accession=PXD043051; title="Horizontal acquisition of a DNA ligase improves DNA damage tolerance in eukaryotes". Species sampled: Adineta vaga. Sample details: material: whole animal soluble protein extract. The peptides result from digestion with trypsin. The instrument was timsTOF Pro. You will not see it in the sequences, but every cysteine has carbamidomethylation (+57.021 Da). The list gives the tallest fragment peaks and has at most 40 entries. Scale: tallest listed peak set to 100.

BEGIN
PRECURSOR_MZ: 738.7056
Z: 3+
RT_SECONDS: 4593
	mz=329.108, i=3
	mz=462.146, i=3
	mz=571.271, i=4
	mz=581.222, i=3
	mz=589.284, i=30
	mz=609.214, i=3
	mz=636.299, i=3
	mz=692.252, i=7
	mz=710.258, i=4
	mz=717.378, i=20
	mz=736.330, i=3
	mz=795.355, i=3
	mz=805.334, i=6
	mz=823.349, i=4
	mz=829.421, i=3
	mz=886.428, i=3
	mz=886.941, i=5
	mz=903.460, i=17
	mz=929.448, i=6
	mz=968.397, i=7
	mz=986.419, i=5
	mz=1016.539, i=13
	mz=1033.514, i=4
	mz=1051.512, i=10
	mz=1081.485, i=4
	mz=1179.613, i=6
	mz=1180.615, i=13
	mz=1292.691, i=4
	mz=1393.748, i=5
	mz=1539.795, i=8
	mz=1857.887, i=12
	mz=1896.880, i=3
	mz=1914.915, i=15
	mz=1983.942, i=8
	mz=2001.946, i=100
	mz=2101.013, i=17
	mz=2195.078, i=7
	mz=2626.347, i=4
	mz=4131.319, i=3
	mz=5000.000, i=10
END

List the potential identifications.
LVSGSDDFTLYLWKPETDK
Probability correct: 0.99

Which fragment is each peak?
571.271 [y(5)-H2O], 589.284 [y(5)], 717.378 [y(6)], 886.428 [y(7)-NH3], 903.460 [y(7)], 929.448 [y(15)²⁺], 1016.539 [y(8)], 1179.613 [y(9)], 1292.691 [y(10)], 1393.748 [y(11)], 1857.887 [y(15)], 1914.915 [y(16)], 1983.942 [y(17)-H2O], 2001.946 [y(17)], 2101.013 [y(18)]

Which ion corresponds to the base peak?
m/z 2001.946 is identified as y(17), representing the last 17 residues (SGSDDFTLYLWKPETDK), charge 1+.

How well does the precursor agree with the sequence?
The expected m/z is 738.7037, making the error +2.6 ppm.